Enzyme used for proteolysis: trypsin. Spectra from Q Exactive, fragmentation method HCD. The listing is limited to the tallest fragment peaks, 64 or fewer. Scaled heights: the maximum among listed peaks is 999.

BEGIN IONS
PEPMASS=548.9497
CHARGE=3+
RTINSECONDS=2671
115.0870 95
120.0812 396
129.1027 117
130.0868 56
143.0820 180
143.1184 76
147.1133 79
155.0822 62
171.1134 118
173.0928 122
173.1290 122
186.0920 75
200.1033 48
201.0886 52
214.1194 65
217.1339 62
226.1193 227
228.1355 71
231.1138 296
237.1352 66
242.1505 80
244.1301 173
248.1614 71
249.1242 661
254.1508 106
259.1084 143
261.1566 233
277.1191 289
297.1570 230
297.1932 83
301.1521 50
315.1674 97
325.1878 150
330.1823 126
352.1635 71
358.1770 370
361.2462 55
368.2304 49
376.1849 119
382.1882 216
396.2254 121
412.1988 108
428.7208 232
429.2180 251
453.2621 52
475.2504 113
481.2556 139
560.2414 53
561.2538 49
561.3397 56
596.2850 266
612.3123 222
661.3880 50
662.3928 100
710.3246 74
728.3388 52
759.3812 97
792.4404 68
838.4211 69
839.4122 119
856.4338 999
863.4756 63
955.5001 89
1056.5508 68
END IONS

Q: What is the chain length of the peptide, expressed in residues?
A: A total of 15 residues.

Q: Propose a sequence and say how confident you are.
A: EFVAAATVPFHVDNK
Est. probability: 99%

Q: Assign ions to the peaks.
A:
int(AA-CO): 115.0870
imm. F: 120.0812
y1-H2O: 129.1027
y1-NH3: 130.0868
int(AA): 143.0820
int(VA-CO): 143.1184
y1: 147.1133
int(AT-H2O): 155.0822
int(VA): 171.1134
int(AT): 173.0928
int(AAA): 214.1194
int(HV): 237.1352
int(VAA): 242.1505
y2-NH3: 244.1301
a2: 249.1242
b2-H2O: 259.1084
y2: 261.1566
b2: 277.1191
int(AAAT): 315.1674
int(HVD): 352.1635
b3-H2O: 358.1770
b3: 376.1849
int(PFH): 382.1882
y7 2+: 428.7208
b4-H2O: 429.2180
y4: 475.2504
int(VPFH): 481.2556
int(PFHVD): 596.2850
y5: 612.3123
int(PFHVDN): 710.3246
y6: 759.3812
y7-H2O: 838.4211
y7-NH3: 839.4122
y7: 856.4338
y8: 955.5001
y9: 1056.5508

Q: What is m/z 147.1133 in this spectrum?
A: The signal at m/z 147.1133 corresponds to y1, namely the last residue (K), charge 1+.

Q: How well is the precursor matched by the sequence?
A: The calculated m/z is 548.9509, so the error is -2.1 ppm.